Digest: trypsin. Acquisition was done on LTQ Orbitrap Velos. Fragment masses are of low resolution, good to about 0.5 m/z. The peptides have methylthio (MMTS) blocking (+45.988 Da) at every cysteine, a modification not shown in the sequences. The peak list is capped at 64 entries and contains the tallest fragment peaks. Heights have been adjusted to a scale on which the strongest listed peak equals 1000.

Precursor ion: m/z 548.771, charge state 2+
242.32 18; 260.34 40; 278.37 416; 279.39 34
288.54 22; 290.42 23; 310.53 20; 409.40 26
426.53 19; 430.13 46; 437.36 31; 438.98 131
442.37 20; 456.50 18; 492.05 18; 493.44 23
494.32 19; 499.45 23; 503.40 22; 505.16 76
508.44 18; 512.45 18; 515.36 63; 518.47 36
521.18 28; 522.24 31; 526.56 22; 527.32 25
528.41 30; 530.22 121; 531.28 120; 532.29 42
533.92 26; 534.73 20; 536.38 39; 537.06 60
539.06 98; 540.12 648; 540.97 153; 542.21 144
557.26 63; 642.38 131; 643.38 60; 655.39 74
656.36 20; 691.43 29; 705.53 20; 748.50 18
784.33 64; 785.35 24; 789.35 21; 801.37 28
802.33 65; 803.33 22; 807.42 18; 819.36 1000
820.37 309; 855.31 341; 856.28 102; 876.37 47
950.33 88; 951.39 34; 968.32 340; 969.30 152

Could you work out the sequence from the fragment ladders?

The precursor sits at m/z 548.771 with charge 2+, so the neutral mass is 1095.527 Da.

Start at 19.018 (water plus a proton) and follow the y series from the C-terminus:
y2 278.37: +259.35 = a gap that could be K/Q + M
y(n) 655.39: +377.02 = an open gap
y(n) 784.33: +128.94 = E
y(n) 855.31: +70.98 = A
y(n) 968.32: +113.01 = L/I
Intact peptide (MH+) less the final y ion: 128.21 = K/Q

In the b series, reading runs from the N-terminus and begins at a proton (1.007):
b(n) 557.26: +556.25 = an open gap
b(n) 819.36: +262.10 = an open gap
b(n) 950.33: +130.97 = M
Whole peptide (MH+, less water) minus the last b ion: 128.19 = K/Q

b 557.26 plus y 655.39 differs from the neutral mass plus two protons by 115.11 = D

These singly charged ions give only part of the sequence: (K/Q)LAED[262.10 Da]M(K/Q). L is written for L/I.

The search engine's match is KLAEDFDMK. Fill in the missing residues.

FD weighs 262.095, for the gap of 262.10.
Its calculated mass is 1095.527 Da, and the precursor gives 1095.527.

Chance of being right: 99%
Fragment annotation: y(2) = 278.37; y(5) = 655.39; y(6) = 784.33; y(7) = 855.31; y(8) = 968.32; b(5) = 557.26; b(7) = 819.36; b(8) = 950.33; y(4)-18 = 522.24; b(7)-18 = 801.37; b(7)-17 = 802.33; y(5) 13C = 656.36; y(6) 13C = 785.35; b(7)-17 13C = 803.33; b(7) 13C = 820.37; y(7) 13C = 856.28; y(8) 13C = 969.30